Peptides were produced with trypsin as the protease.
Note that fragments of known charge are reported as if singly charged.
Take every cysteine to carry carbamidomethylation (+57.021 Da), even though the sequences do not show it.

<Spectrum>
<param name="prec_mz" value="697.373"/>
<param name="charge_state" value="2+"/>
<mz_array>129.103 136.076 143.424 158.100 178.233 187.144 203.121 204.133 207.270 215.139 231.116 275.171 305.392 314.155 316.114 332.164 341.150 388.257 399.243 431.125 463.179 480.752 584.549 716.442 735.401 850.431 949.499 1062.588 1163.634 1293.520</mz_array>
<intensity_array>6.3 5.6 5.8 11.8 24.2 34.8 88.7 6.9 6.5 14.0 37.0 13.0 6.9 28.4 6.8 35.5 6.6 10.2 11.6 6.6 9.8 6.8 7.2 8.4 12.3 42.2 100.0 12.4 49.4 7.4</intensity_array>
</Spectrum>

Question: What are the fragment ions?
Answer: 129.103 [y1-H2O]; 187.144 [TI-CO internal]; 203.121 [a2]; 204.133 [y2]; 215.139 [TI internal]; 231.116 [b2]; 275.171 [y3]; 314.155 [b3-H2O]; 316.114 [DEA internal]; 332.164 [b3]; 388.257 [y4]; 463.179 [DEAF internal]; 735.401 [y7]; 850.431 [y8]; 949.499 [y9]; 1062.588 [y10]; 1163.634 [y11]

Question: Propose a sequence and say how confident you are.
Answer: MVTIVDEAFLAGK
Confidence in the match: very strong

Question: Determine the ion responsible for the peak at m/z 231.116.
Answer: mz=231.116; ion=b2; description=the first 2 residues (MV), charge 1+

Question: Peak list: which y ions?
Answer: y2, y3, y4, y7, y8, y9, y10 and y11.

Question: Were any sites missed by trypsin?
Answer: None were missed.